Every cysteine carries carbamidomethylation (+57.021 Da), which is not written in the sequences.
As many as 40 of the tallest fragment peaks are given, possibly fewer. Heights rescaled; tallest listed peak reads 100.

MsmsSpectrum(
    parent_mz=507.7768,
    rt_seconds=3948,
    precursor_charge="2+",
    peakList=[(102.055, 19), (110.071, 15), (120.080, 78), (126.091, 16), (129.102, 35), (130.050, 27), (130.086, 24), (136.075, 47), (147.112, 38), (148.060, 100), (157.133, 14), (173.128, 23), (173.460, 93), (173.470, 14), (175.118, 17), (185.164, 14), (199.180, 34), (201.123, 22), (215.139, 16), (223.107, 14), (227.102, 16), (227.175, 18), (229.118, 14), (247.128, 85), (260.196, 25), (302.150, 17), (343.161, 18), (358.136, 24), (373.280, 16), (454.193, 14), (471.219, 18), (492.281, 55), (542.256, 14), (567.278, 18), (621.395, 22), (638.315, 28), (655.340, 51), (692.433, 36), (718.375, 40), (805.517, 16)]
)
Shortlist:
  QNDILAIVE [secure]
Chemical formula: C44H75N11O16
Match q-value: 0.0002
Assigned peaks: 148.060 [y1] | 247.128 [y2] | 358.136 [b3] | 471.219 [b4] | 655.340 [b6] | 130.050 [y1-H2O] | 229.118 [y2-H2O] | 454.193 [b4-NH3] | 567.278 [b5-NH3] | 638.315 [b6-NH3] | 343.161 [internal NDI] | 102.055 [imm(E)]
Probably mixed in: KLSYPELATFIIK/3 at m/z 508.30, with 147.112 [y1] | 260.196 [y2] | 373.280 [y3] | 492.281 [b4] | 621.395 [y5] | 692.433 [y6] | 718.375 [b6] | 805.517 [y7]

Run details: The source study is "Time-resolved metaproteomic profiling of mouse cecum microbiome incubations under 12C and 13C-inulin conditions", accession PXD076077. The digest was prepared with trypsin. Acquisition details: instrument Orbitrap Fusion, fragmentation HCD.